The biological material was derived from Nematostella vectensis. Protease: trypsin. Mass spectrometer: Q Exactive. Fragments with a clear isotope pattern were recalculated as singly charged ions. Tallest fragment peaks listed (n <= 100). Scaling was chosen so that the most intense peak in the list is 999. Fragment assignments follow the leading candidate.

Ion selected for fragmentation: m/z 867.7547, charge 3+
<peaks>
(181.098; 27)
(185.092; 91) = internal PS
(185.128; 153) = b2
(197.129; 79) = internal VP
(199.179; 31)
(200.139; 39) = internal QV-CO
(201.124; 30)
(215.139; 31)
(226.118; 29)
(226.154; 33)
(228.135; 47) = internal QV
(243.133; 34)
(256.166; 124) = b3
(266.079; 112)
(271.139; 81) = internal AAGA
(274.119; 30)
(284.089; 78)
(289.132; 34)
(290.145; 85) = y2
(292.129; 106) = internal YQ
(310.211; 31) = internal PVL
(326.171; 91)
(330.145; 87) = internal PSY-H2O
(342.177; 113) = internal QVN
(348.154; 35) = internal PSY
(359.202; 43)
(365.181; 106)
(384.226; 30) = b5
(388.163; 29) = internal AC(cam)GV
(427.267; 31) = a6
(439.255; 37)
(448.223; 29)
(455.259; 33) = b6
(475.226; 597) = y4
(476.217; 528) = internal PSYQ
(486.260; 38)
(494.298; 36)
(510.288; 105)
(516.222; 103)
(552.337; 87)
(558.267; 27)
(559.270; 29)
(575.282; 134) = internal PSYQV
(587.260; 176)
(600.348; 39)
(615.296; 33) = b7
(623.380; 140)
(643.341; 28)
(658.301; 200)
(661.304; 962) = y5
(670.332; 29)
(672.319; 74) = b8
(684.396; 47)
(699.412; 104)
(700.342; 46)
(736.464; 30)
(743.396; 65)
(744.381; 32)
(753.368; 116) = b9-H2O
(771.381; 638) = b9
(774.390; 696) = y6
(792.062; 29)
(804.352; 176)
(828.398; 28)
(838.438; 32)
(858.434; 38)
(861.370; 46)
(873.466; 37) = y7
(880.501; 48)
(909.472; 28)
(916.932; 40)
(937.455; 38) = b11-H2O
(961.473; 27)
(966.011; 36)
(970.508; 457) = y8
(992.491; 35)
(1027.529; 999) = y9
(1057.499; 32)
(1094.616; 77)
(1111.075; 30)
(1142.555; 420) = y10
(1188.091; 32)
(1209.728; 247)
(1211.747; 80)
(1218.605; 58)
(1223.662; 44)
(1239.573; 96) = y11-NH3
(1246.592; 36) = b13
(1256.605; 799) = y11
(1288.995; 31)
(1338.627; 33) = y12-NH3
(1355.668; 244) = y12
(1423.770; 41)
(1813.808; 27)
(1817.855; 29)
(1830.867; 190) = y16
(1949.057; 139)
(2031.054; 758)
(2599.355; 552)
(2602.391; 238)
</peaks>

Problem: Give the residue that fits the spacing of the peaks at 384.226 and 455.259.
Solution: Observed 71.033, residue mass 71.037, matched to alanine (A).

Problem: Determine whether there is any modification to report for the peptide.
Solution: Yes, it carries carbamidomethylation on C7.

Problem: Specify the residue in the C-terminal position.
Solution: That is arginine (R).

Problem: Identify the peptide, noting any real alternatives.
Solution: AIAAGAC(cam)GVPSYQVNDGPVLWGQDR
Confidence in the match: 99%